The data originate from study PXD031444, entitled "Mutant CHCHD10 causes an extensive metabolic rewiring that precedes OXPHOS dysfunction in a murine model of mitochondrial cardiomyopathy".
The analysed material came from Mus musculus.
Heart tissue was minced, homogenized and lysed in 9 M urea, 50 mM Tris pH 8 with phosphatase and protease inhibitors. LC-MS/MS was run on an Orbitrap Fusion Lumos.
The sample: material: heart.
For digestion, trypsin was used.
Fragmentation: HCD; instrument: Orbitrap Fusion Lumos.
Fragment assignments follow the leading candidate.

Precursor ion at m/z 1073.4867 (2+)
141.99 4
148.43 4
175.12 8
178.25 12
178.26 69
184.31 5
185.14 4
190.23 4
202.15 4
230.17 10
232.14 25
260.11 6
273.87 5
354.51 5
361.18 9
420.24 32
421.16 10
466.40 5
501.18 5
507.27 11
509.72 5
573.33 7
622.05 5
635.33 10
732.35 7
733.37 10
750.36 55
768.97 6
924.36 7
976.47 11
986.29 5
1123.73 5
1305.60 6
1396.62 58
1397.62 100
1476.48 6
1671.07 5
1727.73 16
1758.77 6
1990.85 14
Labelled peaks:
175.12: y1 +R
232.14: y2 +G
361.18: y3 +E
573.33: y5 +VI
733.37: y6 +C[Carbamidomethyl]
976.47: y8 +GW
1396.62: y11 +PYC[Carbamidomethyl]
420.24: b1 +[TMTpro]-D
507.27: b2 +S
635.33: b3 +Q
750.36: b4 +D
732.35: b4-H2O
260.11: int. C[Carbamidomethyl]V
421.16: int. PYC[Carbamidomethyl]
Plausible peptides:
1. [TMTpro]-DSQDPYC[Carbamidomethyl]GWC[Carbamidomethyl]VIEGR [99%]
Modifications: a TMTpro tag on the N-terminus, carbamidomethylation on C7 and carbamidomethylation on C10; Elemental formula: C85[13C]7H137N23[15N]2O30S2; Calculated monoisotopic mass: 2144.9580 Da; Precursor error: +0.4 ppm; Explained intensity: 44%; Bonds covered: 10 of 14; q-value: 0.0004; Precursor neutral mass: 2144.959 Da